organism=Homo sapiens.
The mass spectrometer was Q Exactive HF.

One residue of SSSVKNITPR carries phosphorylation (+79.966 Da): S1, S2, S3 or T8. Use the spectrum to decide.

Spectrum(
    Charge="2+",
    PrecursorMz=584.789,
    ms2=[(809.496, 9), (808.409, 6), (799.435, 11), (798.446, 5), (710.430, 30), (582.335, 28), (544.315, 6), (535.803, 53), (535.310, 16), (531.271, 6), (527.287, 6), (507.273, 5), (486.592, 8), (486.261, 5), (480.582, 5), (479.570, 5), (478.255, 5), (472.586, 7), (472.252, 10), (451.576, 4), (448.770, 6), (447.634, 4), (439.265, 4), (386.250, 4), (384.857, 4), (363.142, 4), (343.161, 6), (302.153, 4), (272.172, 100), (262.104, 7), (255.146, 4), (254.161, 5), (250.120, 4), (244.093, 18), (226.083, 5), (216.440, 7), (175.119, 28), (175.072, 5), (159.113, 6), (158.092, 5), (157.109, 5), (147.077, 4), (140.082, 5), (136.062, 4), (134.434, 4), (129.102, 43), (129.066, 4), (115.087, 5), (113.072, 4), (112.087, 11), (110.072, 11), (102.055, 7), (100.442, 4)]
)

Judged by b3+ at 262.104 and y6+ at 808.409, the fit is to T8 and not to S3. b2+ at 175.072, b3+ at 262.104 and y6+ at 808.409: consistent with T8, not with S2. ion(s): b2+ at 175.072, b3+ at 262.104 and y6+ at 808.409 | fits: T8 | does not fit: S1. The answer is T8, corresponding to SSSVKNIT[Phospho]PR.

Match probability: 0.99
Fragment annotation:
- imm. R-NH3, 112.087
- a2+, 147.077
- y1-H2O+, 157.109
- y1-NH3+, 158.092
- b2+, 175.072
- y1+, 175.119
- b3-H2O+, 244.093
- y2-H2O+, 254.161
- y2-NH3+, 255.146
- b3+, 262.104
- y2+, 272.172
- b4-H2O+, 343.161
- y8-H3PO4++, 448.770
- prec-H3PO4++, 535.803
- y5-H3PO4+, 582.335
- y6-H3PO4+, 710.430
- b8-H3PO4+, 799.435
- y6+, 808.409
- y7-H3PO4+, 809.496